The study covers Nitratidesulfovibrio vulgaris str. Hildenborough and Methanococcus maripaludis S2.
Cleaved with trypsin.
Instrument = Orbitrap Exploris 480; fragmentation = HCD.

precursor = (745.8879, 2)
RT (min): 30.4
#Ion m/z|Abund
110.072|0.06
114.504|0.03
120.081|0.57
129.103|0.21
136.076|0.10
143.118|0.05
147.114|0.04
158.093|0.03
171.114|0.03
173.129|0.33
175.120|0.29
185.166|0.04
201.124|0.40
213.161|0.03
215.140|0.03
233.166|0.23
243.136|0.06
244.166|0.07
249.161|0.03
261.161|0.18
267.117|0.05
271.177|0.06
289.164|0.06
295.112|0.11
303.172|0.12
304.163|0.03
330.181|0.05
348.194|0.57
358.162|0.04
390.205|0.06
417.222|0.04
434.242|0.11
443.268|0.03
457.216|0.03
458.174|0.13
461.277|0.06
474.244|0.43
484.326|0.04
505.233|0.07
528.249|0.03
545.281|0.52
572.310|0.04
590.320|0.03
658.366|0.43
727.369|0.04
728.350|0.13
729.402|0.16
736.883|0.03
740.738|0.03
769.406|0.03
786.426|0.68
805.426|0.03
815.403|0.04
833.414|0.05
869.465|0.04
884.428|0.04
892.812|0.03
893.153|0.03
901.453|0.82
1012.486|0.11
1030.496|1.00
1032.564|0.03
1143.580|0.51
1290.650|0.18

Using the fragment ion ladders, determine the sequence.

Neutral mass 1489.761 Da (precursor m/z 745.8879, 2+).

y series, C-terminal end first, starting from the mass of water plus a proton (19.018):
y1 175.120: +156.102 = R
y2 289.164: +114.044 = N
y3 417.222: +128.058 = Q
y4 474.244: +57.022 = G
y5 545.281: +71.037 = A
y6 658.366: +113.085 = L/I
y7 729.402: +71.036 = A
y8 786.426: +57.024 = G
y9 901.453: +115.027 = D
y10 1030.496: +129.043 = E
y11 1143.580: +113.084 = L/I
y12 1290.650: +147.070 = F
Remaining mass between the last y ion and MH+: 200.12 = perhaps L/I + S, or T + V (order unknown)

Take a proton (1.007) as the start and read the b series from the N-terminus:
b2 201.124: +200.117 = perhaps L/I + S, or T + V (order unknown)
b3 348.194: +147.070 = F
b4 461.277: +113.083 = L/I
b5 590.320: +129.043 = E
b(n) 833.414: +243.094 = perhaps D + Q, or E + N, or G + W (order unknown)

What the steps support is {200.117}FLEDGALAGQNR; they leave the rest open. Read L as L or I.

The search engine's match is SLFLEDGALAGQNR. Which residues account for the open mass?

SL weighs 200.116, for the gap of 200.117.
Calculated mass 1489.753 Da; observed 1489.761 Da.

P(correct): 0.99
Labelled peaks:
y1: 175.120
y2: 289.164
y3: 417.222
y4: 474.244
y5: 545.281
y6: 658.366
y7: 729.402
y8: 786.426
y9: 901.453
y10: 1030.496
y11: 1143.580
y12: 1290.650
b2: 201.124
b3: 348.194
b4: 461.277
b5: 590.320
b8: 833.414
y1-NH3: 158.093
y4-NH3: 457.216
y8-NH3: 769.406
y9-NH3: 884.428
y10-H2O: 1012.486
b3-H2O: 330.181
b4-H2O: 443.268
b5-H2O: 572.310
b8-H2O: 815.403
a2: 173.129
prec-H2O^2: 736.883
internal LE-CO: 215.140
internal LF-CO: 233.166
internal LE: 243.136
internal LF: 261.161
internal LED: 358.162
internal FLE: 390.205
internal FLED: 505.233
immonium F: 120.081